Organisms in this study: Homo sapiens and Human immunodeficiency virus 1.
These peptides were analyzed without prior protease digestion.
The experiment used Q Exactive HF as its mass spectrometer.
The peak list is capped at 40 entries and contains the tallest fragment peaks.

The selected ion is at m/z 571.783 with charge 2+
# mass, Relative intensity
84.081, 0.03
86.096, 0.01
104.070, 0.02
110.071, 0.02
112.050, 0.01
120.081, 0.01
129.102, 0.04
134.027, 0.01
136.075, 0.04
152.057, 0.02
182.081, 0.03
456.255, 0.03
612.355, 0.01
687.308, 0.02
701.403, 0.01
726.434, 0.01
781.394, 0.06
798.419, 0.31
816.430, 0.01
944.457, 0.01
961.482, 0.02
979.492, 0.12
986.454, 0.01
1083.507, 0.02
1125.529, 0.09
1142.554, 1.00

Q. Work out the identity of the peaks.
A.
y1	182.081
y5	687.308
y8	986.454
b4	456.255
b5	612.355
b7	798.419
b8	961.482
b7-NH3	781.394
b8-NH3	944.457
parent	1142.554
immonium L/I	86.096
immonium Y	136.075

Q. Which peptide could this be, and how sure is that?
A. RAIDRADYY (0.99)